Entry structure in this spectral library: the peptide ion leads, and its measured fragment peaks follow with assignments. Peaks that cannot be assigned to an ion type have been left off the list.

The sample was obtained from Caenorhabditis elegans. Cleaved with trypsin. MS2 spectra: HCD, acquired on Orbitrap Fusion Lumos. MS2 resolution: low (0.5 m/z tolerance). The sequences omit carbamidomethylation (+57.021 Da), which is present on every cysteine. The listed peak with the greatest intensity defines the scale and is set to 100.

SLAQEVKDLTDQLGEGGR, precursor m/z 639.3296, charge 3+
201.15  42% (b_2)
272.16  17% (b_3 or y_3-NH3)
289.17  22% (y_3)
416.16  6% (y_8++)
418.25  9% (y_4)
436.32  6% (b_8++)
475.31  100% (y_5)
476.24  13% (y_5 M+1)
511.35  7% (b_5-H2O)
588.35  35% (y_6)
589.45  8% (y_6 M+1)
601.27  18% (b_11++)
628.43  12% (b_6)
635.98  6% (y_12-H2O++)
644.93  17% (y_12++)
665.11  16% (b_12++)
685.48  7% (y_13-H2O++)
694.42  16% (y_13++)
699.37  10% (y_7-NH3)
716.57  19% (y_7)
749.89  13% (b_14++ or y_14-H2O++)
814.44  49% (b_15++)
823.15  15% (y_15++)
831.48  20% (y_8)
849.61  11% (y_16-H2O++)
858.62  55% (y_16++)
871.62  18% (b_17++ or b_8)
915.26  6% (y_17++)
932.59  16% (y_9)
984.45  12% (b_9)
1160.66  12% (y_11)
1200.73  6% (b_11)
Certainty: secure, 99%

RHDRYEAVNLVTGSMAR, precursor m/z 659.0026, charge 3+
521.21  23% (y_5)
524.40  26% (y_10++)
571.47  36% (b_9++)
622.57  32% (y_6)
628.08  23% (b_10++)
653.47  100% (precursor-H2O+++)
721.41  29% (y_7)
834.66  36% (y_8)
865.75  21% (b_15++)
901.20  24% (b_16++ or y_16-H2O++)
Certainty: secure, 99%

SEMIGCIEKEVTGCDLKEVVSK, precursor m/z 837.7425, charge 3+
217.10  42% (b_2)
234.23  11% (y_2)
333.29  8% (y_3)
348.13  30% (b_3)
461.15  20% (b_4)
539.50  5% (y_9++)
567.88  8% (y_10++)
618.63  7% (y_11++)
684.69  8% (y_18+++)
722.24  16% (y_19+++)
766.09  38% (y_20+++)
832.07  17% (precursor-H2O+++)
861.26  15% (y_15++)
917.65  12% (y_8 or y_16++)
920.20  6% (b_8)
997.89  9% (y_17++)
1026.51  100% (y_18++)
1082.86  29% (y_19++)
1134.57  9% (y_10)
1235.57  11% (y_11)
1236.64  5% (y_11 M+1)
Certainty: secure, 99%

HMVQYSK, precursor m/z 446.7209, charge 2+
234.25  71% (y_2)
241.16  35% (a_2)
269.14  100% (b_2)
368.26  65% (b_3)
379.24  20% (y_3-H2O)
397.30  60% (y_3)
438.07  22% (precursor-H2O++)
496.31  90% (b_4)
508.32  25% (y_4-NH3)
525.26  18% (y_4)
624.32  70% (y_5)
659.36  33% (b_5)
728.35  21% (b_6-H2O)
755.50  94% (y_6)
Certainty: secure, 99%